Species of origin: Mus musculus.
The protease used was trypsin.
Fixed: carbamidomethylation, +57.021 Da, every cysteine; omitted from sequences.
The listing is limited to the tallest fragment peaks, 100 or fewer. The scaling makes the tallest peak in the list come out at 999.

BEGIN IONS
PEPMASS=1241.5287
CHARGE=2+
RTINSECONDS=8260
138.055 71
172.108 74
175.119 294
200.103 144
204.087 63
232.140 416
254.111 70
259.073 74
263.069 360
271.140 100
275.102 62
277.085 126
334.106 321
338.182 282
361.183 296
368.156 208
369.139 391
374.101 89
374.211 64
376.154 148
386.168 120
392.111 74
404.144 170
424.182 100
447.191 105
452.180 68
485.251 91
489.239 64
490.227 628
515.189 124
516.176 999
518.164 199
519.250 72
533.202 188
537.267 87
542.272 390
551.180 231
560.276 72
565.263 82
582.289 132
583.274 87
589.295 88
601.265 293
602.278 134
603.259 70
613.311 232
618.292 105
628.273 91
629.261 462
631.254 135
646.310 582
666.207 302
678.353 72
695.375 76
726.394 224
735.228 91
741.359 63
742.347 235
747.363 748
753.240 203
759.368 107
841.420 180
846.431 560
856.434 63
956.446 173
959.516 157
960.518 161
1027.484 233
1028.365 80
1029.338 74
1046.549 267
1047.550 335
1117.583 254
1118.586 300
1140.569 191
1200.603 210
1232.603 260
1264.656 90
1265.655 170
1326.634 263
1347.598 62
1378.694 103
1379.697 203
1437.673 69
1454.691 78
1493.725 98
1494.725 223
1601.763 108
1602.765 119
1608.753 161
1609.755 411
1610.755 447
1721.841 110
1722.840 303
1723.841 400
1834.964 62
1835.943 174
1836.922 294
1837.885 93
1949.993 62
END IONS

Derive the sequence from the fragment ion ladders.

For the precursor at m/z 1241.5287 in charge state 2+, the neutral mass is 2481.043 Da.

y ladder from the C-terminus, baseline water + proton = 19.018:
y1 175.119: +156.101 = R
y2 338.182: +163.063 = Y
y3 485.251: +147.069 = F
y4 542.272: +57.021 = G
y5 613.311: +71.039 = A
y6 726.394: +113.083 = L/I
y7 841.420: +115.026 = D
y8 956.446: +115.026 = D
y9 1027.484: +71.038 = A
y10 1140.569: +113.085 = L/I
y(n) 1326.634: +186.065 = a mass that would fit W, or A + D, or E + G
y(n) 1454.691: +128.057 = Q
y(n) 1601.763: +147.072 = F
Gap from the last y ion to MH+: 880.29 = an unread stretch

b series, read from the N-terminus, starting from a proton (1.007):
b(n) 275.102: +274.095 = an unread stretch
b(n) 404.144: +129.042 = E
b(n) 551.180: +147.036 = M(+15.99)
b(n) 666.207: +115.027 = D
b(n) 753.240: +87.033 = S
b(n) 1028.365: +275.125 = a mass that would fit F + Q, or K + M(+15.99)

Across the two ladders, b 753.240 to the complement of y 1601.763: 128.05 = Q

Partial sequence: <gap 274.095>EM(+15.99)DSQFQ<gap 186.065>LADDLAGFYR. L stands for leucine or isoleucine, which have the same mass.

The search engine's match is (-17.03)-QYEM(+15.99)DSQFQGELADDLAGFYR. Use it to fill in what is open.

274.095 Da is (-17.03)-QY, whose residues add up to 274.095.
186.065 Da is GE, whose residues add up to 186.064.
Calculated mass 2481.043 Da; observed 2481.043 Da.

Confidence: confident, 99%
Fragment matches: y4 = 542.272; b5 = 666.207; y1 = 175.119; y2 = 338.182; y12 = 1326.634; y9 = 1027.484; y5 = 613.311; b4 = 551.180; y6 = 726.394; b6 = 753.240; y10 = 1140.569; y7 = 841.420; y8 = 956.446; b3 = 404.144; a3 = 376.154; y14 iso1 = 1602.765; y14 = 1601.763; b6-H2O = 735.228; y3 = 485.251; int(EM(+15.99)D-H2O) = 374.101; b8 = 1028.365; y13 = 1454.691; int(EM(+15.99)D) = 392.111; y13-NH3 = 1437.673; b2 = 275.102
Likely interfering peptide: QAADM(+15.99)ILLDDNFASIVTGVEEGR, 2+, precursor 1240.60. Ions: b2 = 200.103; y2 = 232.140; b3 = 271.140; y3 = 361.183; b4 = 386.168; y4 = 490.227; b5 = 533.202; y5 = 589.295; y7 = 747.363; b7 = 759.368; y8 = 846.431; y9 = 959.516; y10 = 1046.549; y11 = 1117.583; y12 = 1264.656; y13 = 1378.694; y14 = 1493.725; y15 = 1608.753; y16 = 1721.841